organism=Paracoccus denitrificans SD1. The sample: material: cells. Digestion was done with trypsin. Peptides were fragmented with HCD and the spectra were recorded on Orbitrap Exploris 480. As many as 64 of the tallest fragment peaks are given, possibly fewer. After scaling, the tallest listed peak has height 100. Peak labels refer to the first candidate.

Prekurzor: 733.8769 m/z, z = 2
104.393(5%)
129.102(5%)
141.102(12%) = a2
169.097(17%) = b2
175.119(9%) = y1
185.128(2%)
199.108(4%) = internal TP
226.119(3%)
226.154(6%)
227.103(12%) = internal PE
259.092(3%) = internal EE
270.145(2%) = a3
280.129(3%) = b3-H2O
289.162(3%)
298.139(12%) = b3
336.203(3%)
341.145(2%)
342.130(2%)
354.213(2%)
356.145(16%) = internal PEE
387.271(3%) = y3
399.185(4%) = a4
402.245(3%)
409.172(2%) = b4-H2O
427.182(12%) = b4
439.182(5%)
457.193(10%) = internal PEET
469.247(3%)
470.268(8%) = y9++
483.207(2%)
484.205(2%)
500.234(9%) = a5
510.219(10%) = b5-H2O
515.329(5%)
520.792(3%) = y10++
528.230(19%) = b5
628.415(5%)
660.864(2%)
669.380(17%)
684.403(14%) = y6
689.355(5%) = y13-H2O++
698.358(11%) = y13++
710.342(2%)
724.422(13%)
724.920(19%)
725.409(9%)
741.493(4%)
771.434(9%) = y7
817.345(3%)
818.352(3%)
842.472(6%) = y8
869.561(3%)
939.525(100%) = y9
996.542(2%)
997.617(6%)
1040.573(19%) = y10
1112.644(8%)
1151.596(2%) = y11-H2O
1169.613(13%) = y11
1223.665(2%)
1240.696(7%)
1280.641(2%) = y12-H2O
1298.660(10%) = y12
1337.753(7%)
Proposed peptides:
1) APEETPASPAELVR - 99%
Elemental formula: C63H103N17O23
Matched intensity: 69%
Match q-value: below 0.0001
Taxon: Paracoccus denitrificans
Measured neutral mass: 1465.739 Da
Residues whose order the peaks leave open: P9-E11, L12-V13